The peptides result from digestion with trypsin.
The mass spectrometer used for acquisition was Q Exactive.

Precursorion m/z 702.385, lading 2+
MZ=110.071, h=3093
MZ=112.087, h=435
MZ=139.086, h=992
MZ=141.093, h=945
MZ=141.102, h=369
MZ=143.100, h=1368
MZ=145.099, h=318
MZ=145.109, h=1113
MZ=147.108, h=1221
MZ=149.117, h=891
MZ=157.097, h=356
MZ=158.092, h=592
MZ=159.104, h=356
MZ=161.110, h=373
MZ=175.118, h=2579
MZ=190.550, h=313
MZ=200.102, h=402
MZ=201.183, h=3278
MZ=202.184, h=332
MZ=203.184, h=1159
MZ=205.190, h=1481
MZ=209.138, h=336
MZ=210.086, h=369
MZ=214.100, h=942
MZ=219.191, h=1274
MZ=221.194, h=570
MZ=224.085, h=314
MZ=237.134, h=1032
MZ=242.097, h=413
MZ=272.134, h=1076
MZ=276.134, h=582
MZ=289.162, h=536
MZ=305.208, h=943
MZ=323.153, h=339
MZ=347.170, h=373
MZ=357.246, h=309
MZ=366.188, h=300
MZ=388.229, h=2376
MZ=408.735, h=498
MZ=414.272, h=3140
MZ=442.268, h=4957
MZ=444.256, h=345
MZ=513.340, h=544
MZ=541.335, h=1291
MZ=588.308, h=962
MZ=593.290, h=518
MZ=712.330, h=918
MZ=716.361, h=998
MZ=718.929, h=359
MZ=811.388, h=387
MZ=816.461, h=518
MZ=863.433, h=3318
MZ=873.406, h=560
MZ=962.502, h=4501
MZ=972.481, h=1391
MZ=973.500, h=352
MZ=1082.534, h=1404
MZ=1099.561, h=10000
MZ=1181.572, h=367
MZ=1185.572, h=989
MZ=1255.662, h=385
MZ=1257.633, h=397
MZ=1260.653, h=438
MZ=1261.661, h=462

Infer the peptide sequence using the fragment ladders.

A neutral mass of 1402.755 Da follows from the precursor at m/z 702.385 with charge 2+.

The y ions, taken from the C-terminus, build up from water plus a proton (19.018):
y1 175.118: +156.100 = R
y2 289.162: +114.044 = N
y3 388.229: +99.067 = V
y5 588.308: +200.079 = possibly A + E
y6 716.361: +128.053 = Q
y7 863.433: +147.072 = F
y8 962.502: +99.069 = V
Gap from the last y ion to MH+: 441.26 = H with the terminal +304.21

The b series is read from the N-terminus and starts from a proton (1.007):
b1 442.268: +441.261 = H with the terminal +304.21
b2 541.335: +99.067 = V
b4 816.461: +275.126 = possibly F + Q

These singly charged ions give only part of the sequence: [iTRAQ8plex]-HVFQ<gap 200.079>VNR.

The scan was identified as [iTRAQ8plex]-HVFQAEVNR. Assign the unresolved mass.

Gap 200.079 -> AE (200.080)
Peptide mass: 1402.762 Da (calculated).

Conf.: 99%
Ions assigned: [(442.268, "b1"), (962.502, "y8"), (863.433, "y7"), (414.272, "a1"), (110.071, "immonium H"), (175.118, "y1"), (388.229, "y3"), (541.335, "b2"), (272.134, "y2-NH3"), (716.361, "y6"), (588.308, "y5"), (158.092, "y1-NH3"), (276.134, "int(FQ)"), (513.340, "a2"), (289.162, "y2"), (816.461, "b4"), (408.735, "b4^2+"), (112.087, "immonium R-NH3"), (200.102, "int(QA)"), (347.170, "int(FQA)"), (444.256, "b5^2+")]